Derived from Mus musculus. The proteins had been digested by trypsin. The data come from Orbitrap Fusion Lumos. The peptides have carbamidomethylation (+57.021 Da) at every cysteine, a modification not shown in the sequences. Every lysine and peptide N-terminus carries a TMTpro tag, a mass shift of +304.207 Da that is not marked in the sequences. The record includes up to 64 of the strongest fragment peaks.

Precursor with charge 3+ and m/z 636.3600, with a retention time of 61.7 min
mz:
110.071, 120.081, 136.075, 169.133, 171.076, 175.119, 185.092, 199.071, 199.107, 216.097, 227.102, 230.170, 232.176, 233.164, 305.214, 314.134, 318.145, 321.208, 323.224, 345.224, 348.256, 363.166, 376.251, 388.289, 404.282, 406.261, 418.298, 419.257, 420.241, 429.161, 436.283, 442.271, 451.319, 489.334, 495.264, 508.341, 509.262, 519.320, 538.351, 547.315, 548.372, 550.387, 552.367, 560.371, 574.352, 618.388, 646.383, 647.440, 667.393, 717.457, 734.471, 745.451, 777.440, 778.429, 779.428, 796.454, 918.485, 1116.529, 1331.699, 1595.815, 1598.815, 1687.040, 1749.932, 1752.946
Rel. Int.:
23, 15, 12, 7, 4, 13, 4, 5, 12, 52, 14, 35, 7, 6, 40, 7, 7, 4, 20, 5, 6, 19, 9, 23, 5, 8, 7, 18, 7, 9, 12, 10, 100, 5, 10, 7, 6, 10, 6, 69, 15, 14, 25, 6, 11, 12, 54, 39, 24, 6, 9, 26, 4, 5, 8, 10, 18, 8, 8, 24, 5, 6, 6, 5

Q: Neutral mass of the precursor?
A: 1906.058 Da; that is (m/z − 1.00728) times 3.

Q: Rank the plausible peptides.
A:
1. NQVVPESDSPVK	99%

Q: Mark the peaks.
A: {"y(1)": 451.32, "y(2)": 550.39, "y(3)": 647.44, "y(4)": 734.47, "b(1)": 419.26, "b(2)": 547.32, "b(3)": 646.38, "b(4)": 745.45, "a(2)": 519.32, "a(3)": 618.39, "a(4)": 717.46, "int PES": 314.13, "int PESD": 429.16, "intact tag": 305.21}